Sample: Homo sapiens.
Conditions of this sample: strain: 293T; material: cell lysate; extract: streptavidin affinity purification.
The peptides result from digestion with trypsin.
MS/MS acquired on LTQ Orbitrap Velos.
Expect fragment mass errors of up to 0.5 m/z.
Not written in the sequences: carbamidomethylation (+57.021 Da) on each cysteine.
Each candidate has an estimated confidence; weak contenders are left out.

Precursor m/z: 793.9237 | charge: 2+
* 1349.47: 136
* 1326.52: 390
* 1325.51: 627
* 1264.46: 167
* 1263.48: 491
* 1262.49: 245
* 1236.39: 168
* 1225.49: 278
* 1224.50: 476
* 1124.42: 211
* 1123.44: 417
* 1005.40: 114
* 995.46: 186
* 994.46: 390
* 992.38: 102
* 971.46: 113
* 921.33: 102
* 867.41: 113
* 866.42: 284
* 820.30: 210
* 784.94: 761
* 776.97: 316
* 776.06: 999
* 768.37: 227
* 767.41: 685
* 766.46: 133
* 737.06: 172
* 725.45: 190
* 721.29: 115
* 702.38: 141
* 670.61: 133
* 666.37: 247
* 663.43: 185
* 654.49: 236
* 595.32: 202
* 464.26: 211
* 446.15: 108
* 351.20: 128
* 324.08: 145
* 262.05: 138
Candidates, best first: {"NFTTEQVTAMLLSK(+4.03)": "99%"}
Modified residues: a SILAC label on K14 | Chemical formula: C69H111[2H]4N17O23S | Theoretical neutral mass: 1585.8324 Da | Error: +0.3 ppm | Matched intensity: 68% | Bonds covered: 11 of 13 | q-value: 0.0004 | From protein: Heat shock 70 kDa protein 4 (HSPA4, P34932) | Species: Homo sapiens | Measured neutral mass: 1585.833 Da
Interpreted peaks: precursor-H2O^2 (784.94), y7 (767.41), y12 (1325.51), y11 (1224.50), b10 or y10 (1123.44), y12 iso1 (1326.52), y9 (994.46), y8 (866.42), y11 iso1 (1225.49), y6 (666.37), y12-H2O^2 (654.49), y7 iso1 (768.37), y4 (464.26), b7 (820.30), y5 (595.32), y9 iso1 (995.46), y12^2 (663.43), y13^2 (737.06), b11 (1236.39), b2 (262.05), b12 (1349.47), y3 (351.20), b6 (721.29), y8 iso1 (867.41), b4-H2O (446.15), b8 (921.33), b9 (992.38)